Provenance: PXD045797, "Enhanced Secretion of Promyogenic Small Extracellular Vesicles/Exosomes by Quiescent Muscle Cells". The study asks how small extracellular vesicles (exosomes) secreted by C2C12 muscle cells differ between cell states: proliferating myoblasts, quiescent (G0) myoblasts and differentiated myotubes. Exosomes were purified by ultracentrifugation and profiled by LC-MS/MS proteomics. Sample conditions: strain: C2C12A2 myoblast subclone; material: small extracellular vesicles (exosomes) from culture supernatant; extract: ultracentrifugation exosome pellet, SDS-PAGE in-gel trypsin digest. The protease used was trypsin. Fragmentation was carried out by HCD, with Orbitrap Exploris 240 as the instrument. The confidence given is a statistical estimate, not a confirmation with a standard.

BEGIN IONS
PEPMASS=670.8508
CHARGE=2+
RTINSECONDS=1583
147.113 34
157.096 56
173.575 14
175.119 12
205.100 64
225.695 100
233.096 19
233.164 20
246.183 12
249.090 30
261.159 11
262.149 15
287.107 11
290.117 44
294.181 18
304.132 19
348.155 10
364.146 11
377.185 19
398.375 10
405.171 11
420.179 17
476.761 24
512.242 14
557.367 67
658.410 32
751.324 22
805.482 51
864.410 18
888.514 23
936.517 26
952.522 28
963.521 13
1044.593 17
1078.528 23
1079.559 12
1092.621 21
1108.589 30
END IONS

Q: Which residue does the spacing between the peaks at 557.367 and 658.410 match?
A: Peak-to-peak difference 101.043; matches threonine (T), residue mass 101.048.

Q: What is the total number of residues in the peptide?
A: The peptide is 12 residues long.

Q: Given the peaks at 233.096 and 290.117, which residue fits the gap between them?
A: gap=57.021; residue=glycine (G); residue mass=57.021

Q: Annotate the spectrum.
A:
* 147.11 = y(1)
* 246.18 = y(2)
* 557.37 = y(5)
* 658.41 = y(6)
* 805.48 = y(7)
* 952.52 = y(8)
* 476.76 = y(8)^2+
* 1108.59 = y(10)
* 233.10 = b(2)
* 290.12 = b(3)
* 888.51 = y(8)-CH4SO
* 205.10 = a(2)
* 157.10 = int GV
* 304.13 = int GVM(+15.99)

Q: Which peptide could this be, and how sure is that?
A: TMGVM(+15.99)FTPLTVK
Probability correct: 98%
Competing matches: nothing close

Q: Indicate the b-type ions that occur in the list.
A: b2 and b3.